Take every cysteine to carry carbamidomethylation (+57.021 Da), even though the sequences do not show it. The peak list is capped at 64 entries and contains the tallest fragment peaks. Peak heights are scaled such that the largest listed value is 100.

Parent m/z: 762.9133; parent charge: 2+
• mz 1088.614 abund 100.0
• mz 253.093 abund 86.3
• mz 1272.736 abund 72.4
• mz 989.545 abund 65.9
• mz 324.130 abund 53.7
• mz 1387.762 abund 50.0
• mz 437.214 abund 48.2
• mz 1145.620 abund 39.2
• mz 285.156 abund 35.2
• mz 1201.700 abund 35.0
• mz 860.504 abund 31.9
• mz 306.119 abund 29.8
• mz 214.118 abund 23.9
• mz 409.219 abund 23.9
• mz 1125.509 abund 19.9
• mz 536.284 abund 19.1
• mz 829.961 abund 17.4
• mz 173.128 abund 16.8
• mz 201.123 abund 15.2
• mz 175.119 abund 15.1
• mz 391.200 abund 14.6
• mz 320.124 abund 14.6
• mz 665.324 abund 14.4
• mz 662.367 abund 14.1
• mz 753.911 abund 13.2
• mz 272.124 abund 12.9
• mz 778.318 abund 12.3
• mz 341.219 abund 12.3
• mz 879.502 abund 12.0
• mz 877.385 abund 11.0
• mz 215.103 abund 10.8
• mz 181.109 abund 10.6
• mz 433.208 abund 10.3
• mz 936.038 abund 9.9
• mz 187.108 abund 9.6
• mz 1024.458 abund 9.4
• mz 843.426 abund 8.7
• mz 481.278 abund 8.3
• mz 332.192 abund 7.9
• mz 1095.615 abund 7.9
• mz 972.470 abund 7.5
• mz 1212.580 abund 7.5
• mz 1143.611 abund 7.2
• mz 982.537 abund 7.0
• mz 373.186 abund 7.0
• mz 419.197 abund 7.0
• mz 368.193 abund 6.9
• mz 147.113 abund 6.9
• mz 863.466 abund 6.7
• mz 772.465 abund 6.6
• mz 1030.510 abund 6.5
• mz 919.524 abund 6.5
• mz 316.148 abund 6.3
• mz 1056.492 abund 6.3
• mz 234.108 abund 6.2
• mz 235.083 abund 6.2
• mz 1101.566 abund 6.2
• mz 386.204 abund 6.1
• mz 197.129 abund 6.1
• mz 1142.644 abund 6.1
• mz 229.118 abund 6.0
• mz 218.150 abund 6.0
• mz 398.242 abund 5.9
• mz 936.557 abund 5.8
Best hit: HDAIVEVVTCLLR, 99%
Modifications: only the fixed ones
Chemical formula: C66H113N19O20S
Calculated monoisotopic mass: 1523.8130 Da
Precursor mass error: -0.6 ppm
Share of listed intensity explained: 61%
Backbone bonds with an ion: 8 of 12
Protein: Dynamin-1-like protein (DNM1L, O00429)
Organism: Homo sapiens
Order not fixed by the main ion series: T9-L12
Fragment annotation:
- 1088.614: y(9)
- 253.093: b(2)
- 1272.736: y(11)
- 989.545: y(8)
- 324.130: b(3)
- 1387.762: y(12)
- 437.214: b(4)
- 1201.700: y(10)
- 860.504: y(7)
- 306.119: b(3)-H2O
- 409.219: a(4)
- 536.284: b(5)
- 173.128: int VT-CO
- 201.123: int VT
- 175.119: y(1)
- 665.324: b(6)
- 662.367: y(5)
- 753.911: prec-H2O(2+)
- 863.466: b(8)
- 235.083: b(2)-H2O
- 229.118: int VE
Probable second peptide in the scan: VDGFLVGGASLKPEFVDIINAK (3+, m/z 763.75): y(1) 147.113, b(2) 215.103, y(2) 218.150, b(3) 272.124, y(3) 332.192, y(8) 919.524, y(10) 1145.620

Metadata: Species of origin: Homo sapiens. Recorded for this sample: strain: NB4; material: cells; medium: RPMI-1640; method: label-free nanoLC-MS/MS, Q Exactive, Top10 HCD. The experiment used HCD for fragmentation.